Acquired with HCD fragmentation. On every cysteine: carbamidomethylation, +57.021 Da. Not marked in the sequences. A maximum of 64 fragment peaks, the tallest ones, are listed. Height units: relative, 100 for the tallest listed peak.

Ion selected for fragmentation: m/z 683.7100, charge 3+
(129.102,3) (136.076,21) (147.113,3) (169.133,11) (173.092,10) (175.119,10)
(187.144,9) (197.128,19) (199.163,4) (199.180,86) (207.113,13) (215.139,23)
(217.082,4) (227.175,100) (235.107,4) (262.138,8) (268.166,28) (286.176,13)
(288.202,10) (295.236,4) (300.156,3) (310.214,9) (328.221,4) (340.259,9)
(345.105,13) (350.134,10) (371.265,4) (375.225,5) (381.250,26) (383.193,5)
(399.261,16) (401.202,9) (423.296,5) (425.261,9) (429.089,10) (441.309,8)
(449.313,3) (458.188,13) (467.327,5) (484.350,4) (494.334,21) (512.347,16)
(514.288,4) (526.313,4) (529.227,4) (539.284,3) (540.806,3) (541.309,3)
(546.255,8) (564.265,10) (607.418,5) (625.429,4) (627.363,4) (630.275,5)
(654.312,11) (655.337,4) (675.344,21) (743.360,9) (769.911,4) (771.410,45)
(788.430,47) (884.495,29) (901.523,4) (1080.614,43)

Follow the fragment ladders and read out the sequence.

The precursor at m/z 683.7100 with charge 3+ has a neutral mass of 2048.108 Da.

The y-ion series, read from the C-terminus, with a start of 19.018 (water plus a proton):
y1 175.119: +156.101 = R
y2 288.202: +113.083 = L/I
y3 425.261: +137.059 = H
y4 526.313: +101.052 = T
y5 627.363: +101.050 = T
y7 771.410: +144.047 = a gap consistent with G + S
y8 884.495: +113.085 = L/I
y10 1080.614: +196.119 = a gap consistent with P + V
Taking the last y ion from MH+ leaves 968.50 = residues not identified by this step

Reading the b ions from the N-terminus, with a proton (1.007) as the start:
b2 227.175: +226.168 = maybe L/I + L/I
b3 340.259: +113.084 = L/I
b4 441.309: +101.050 = T
b5 512.347: +71.038 = A
b6 625.429: +113.082 = L/I

Joining the ladders at b 625.429 and y 1080.614: 344.08 = residues not identified by this step

From these steps alone: [226.168 Da]LTAL[344.08 Da][196.119 Da]L[144.047 Da]TTHLR. Each L may be isoleucine.

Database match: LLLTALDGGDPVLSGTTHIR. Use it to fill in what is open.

LL accounts for the 226.168 gap (calc. 226.168).
DGGD accounts for the 344.08 gap (calc. 344.097).
PV accounts for the 196.119 gap (calc. 196.121).
SG accounts for the 144.047 gap (calc. 144.053).
The whole peptide comes to 2048.127 Da, against 2048.108 measured.

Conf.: 90%
Fragment annotation: {"int(PV-CO)": 169.133, "int(TA)": 173.092, "y(1)": 175.119, "int(LT-CO)": 187.144, "int(PV)": 197.128, "a(2)": 199.180, "int(LT)": 215.139, "b(2)": 227.175, "int(LTA-H2O)": 268.166, "int(LTA)": 286.176, "y(2)": 288.202, "int(ALD)": 300.156, "int(PVL)": 310.214, "int(LLT)": 328.221, "b(3)": 340.259, "int(DGGD)": 345.105, "int(LLTA)": 399.261, "int(TALD)": 401.202, "b(4)-H2O": 423.296, "y(3)": 425.261, "b(4)": 441.309, "a(5)": 484.350, "b(5)-H2O": 494.334, "b(5)": 512.347, "y(4)": 526.313, "y(10) 2+": 540.806, "y(10) 2+ iso1": 541.309, "b(6)-H2O": 607.418, "b(6)": 625.429, "y(5)": 627.363, "y(7)": 771.410, "y(8)": 884.495, "y(10)": 1080.614}